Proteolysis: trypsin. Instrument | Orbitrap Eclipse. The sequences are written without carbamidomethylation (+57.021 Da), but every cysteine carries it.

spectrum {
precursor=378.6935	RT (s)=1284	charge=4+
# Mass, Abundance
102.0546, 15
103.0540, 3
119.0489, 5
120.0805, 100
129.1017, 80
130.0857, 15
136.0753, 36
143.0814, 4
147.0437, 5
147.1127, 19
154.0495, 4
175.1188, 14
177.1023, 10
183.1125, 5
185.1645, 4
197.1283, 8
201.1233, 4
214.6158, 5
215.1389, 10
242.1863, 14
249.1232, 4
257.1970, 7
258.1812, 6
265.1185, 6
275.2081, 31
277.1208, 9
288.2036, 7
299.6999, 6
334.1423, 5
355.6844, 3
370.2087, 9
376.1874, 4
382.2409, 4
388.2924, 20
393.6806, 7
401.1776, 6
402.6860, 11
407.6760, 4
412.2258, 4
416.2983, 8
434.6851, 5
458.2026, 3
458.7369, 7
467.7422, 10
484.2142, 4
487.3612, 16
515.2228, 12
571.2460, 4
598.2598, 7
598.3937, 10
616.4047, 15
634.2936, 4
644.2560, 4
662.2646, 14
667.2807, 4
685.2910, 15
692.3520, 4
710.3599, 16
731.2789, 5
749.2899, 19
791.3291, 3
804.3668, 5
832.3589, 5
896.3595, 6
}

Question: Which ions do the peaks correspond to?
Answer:
- 102.0546: immonium E
- 120.0805: immonium F
- 129.1017: y1-H2O
- 130.0857: y1-NH3
- 147.1127: y1
- 257.1970: y2-H2O
- 258.1812: y2-NH3
- 275.2081: y2
- 299.6999: y5-H2O++
- 334.1423: GFE internal
- 376.1874: FEV internal
- 382.2409: y6++
- 388.2924: y3
- 401.1776: RED internal
- 458.2026: REDG internal
- 487.3612: y4
- 571.2460: b5-CH4SO
- 598.3937: y5-H2O
- 616.4047: y5
- 685.2910: b7-CH4SO
- 731.2789: b7-H2O
- 749.2899: b7
- 832.3589: b8-CH4SO
- 896.3595: b8

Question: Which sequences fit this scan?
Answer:
1) SM[Oxidation]REDGGFEVIKK - 0.99

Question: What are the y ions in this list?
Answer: y1, y2, y3, y4, y5 and y6.

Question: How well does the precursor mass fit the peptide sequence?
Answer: Computed m/z 378.6935, giving -0.1 ppm error.